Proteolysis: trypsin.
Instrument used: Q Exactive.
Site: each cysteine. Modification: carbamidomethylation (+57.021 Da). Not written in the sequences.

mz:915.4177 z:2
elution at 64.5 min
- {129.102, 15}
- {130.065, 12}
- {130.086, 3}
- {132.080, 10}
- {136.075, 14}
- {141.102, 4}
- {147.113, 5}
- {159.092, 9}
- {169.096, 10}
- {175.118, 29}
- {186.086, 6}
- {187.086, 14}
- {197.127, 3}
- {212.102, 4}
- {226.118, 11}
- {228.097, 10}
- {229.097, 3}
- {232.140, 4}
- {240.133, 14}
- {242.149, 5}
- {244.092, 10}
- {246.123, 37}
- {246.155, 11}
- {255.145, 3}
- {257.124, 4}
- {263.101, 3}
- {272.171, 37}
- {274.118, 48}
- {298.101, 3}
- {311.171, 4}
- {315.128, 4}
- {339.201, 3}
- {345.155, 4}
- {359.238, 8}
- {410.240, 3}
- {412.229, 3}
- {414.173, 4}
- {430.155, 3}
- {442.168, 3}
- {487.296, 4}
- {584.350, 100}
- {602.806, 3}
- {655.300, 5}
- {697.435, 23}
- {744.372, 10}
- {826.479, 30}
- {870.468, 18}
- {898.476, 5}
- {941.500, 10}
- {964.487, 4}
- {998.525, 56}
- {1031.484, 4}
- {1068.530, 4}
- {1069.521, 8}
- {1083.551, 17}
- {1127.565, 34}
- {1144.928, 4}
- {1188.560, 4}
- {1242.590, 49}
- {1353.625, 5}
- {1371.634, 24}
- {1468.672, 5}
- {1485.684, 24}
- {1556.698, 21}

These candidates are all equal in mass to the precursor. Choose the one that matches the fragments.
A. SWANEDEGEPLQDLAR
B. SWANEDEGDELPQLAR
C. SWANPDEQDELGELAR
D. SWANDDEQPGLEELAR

SWANEDEGDELPQLAR, listed as B. Tally of matched b and y ions: 12 for A, 16 for B, 8 for C and 8 for D.

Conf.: very high, 99%
Assignments:
159.09 → W immonium
175.12 → y1
186.09 → internal AN
226.12 → internal PQ
242.15 → internal QL
244.09 → internal NE
246.12 → a2
246.16 → y2
274.12 → b2
315.13 → internal ANE
339.20 → internal LPQ
345.16 → b3
359.24 → y3
410.24 → internal PQLA
430.16 → internal ANED
442.17 → b4-NH3
487.30 → y4
584.35 → y5
697.44 → y6
826.48 → y7
941.50 → y8
998.53 → y9
1127.57 → y10
1242.59 → y11
1353.63 → y12-H2O
1371.63 → y12
1485.68 → y13
1556.70 → y14